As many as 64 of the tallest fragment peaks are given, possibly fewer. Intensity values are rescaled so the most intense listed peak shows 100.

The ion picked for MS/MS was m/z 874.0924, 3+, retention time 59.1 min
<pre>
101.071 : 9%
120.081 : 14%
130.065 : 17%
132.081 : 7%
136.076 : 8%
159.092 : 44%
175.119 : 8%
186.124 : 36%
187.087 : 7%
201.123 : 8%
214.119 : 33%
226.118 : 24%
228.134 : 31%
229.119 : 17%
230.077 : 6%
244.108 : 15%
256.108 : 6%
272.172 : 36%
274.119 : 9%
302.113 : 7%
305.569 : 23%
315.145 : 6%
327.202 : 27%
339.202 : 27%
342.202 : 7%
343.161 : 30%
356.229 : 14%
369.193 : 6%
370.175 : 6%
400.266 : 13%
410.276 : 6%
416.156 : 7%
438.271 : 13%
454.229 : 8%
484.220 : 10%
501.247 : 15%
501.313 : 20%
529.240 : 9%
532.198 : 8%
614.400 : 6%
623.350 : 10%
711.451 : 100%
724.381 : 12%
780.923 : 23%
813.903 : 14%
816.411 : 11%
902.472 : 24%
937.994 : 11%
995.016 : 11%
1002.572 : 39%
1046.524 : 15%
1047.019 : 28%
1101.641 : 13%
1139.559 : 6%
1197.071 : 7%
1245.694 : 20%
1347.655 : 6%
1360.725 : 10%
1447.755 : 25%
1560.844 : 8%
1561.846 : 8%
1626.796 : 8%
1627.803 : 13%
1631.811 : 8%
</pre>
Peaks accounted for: 175.119 y1; 272.172 y2; 400.266 y3; 501.313 y4; 614.400 y5; 711.451 y6; 356.229 y6++; 1002.572 y8; 1101.641 y9; 1245.694 y11; 623.350 y11++; 1360.725 y12; 1447.755 y13; 724.381 y13++; 1560.844 y14; 780.923 y14++; 902.472 y16++; 937.994 y17++; 995.016 y18++; 1046.524 y19++; 1139.559 y20++; 1197.071 y21++; 228.134 b3; 343.161 b4; 529.240 b5; 501.247 a5; 201.123 LS internal; 229.119 LD internal; 244.108 GW internal; 274.119 DW-CO internal; 302.113 DW internal; 315.145 AGW internal; 327.202 TKP internal; 101.071 immonium Q; 136.076 immonium Y; 159.092 immonium W; 1047.019 y19++ iso1; 1561.846 y14 iso1
Peptide: GGLDWCNAGWLSDGSVQYPITKPR (99%)
PTMs: none; Calculated mass: 2619.2540 Da; Precursor mass error: +0.5 ppm; Intensity explained: 68%; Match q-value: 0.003; Order taken from the database: G1-L3, G9-W10, G14-S15, Q17-Y18

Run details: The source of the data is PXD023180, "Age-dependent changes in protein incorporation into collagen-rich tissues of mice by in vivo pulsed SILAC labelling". Taxonomy: Mus musculus. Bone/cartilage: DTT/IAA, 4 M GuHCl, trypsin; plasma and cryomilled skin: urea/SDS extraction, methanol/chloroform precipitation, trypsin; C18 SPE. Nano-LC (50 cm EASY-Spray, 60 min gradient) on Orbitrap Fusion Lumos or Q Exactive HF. Sample details: treatment: pulsed SILAC heavy lysine diet. The protease used was trypsin. Fragmented using HCD.